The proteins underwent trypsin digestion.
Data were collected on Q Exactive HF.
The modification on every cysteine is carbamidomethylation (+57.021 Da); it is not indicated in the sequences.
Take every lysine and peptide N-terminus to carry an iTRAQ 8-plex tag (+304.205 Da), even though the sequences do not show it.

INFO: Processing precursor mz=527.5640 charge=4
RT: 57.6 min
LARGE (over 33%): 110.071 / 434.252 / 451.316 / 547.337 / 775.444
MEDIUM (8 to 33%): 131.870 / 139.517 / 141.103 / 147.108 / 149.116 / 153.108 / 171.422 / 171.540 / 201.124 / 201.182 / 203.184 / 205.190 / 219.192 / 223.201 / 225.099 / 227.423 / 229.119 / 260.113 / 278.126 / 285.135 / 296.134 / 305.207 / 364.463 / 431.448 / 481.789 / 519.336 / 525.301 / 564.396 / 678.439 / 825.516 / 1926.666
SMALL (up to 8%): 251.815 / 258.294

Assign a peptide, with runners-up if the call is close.
ELLDLVASHFNLK
Confidence: confident

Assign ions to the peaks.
{"H immonium": 110.071, "internal LD-28": 201.124, "internal LD": 229.119, "internal HF": 285.135, "internal ASH": 296.134, "b1": 434.252, "y1": 451.316, "y5^2": 481.789, "a2": 519.336, "y6^2": 525.301, "b2": 547.337, "y2": 564.396, "y3": 678.439, "b4": 775.444, "y4": 825.516}